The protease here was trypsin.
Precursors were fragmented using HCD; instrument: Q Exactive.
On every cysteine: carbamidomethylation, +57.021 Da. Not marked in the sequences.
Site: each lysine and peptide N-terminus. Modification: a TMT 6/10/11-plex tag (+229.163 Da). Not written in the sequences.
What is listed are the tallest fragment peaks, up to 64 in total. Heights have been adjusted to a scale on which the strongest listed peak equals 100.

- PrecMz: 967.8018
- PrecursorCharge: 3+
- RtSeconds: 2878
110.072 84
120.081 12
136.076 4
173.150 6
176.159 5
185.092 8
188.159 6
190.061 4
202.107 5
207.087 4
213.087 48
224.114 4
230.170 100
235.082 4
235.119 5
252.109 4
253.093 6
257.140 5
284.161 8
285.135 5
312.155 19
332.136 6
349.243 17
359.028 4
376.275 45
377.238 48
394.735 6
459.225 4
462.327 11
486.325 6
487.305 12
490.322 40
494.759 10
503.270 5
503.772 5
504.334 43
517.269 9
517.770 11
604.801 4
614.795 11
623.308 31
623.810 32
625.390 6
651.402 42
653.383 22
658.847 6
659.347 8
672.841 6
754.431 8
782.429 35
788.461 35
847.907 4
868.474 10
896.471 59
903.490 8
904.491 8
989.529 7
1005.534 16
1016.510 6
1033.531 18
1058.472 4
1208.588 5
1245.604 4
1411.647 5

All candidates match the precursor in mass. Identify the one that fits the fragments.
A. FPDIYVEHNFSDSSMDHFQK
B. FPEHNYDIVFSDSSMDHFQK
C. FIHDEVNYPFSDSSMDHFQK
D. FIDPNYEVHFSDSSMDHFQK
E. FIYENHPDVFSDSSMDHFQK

E

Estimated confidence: 99%
Fragment assignments:
m/z 376.275: y1
m/z 504.334: y2
m/z 651.402: y3
m/z 788.461: y4
m/z 394.735: y4++
m/z 903.490: y5
m/z 517.770: y6++
m/z 1208.588: y8
m/z 604.801: y8++
m/z 377.238: b1
m/z 490.322: b2
m/z 653.383: b3
m/z 782.429: b4
m/z 896.471: b5
m/z 1033.531: b6
m/z 517.269: b6++
m/z 1245.604: b8
m/z 623.308: b8++
m/z 672.841: b9++
m/z 486.325: y2-H2O
m/z 487.305: y2-NH3
m/z 1016.510: b6-NH3
m/z 614.795: b8-NH3++
m/z 349.243: a1
m/z 462.327: a2
m/z 625.390: a3
m/z 754.431: a4
m/z 868.474: a5
m/z 1005.534: a6
m/z 185.092: int. PD-CO
m/z 213.087: int. PD
m/z 224.114: int. NH-CO
m/z 235.119: int. HP
m/z 252.109: int. NH
m/z 253.093: int. DH
m/z 257.140: int. HF-CO
m/z 285.135: int. HF
m/z 312.155: int. PDV
m/z 459.225: int. PDVF
m/z 110.072: imm(H)
m/z 120.081: imm(F)
m/z 136.076: imm(Y)
m/z 230.170: intact tag
m/z 623.810: b8++ 13C
m/z 904.491: y5 13C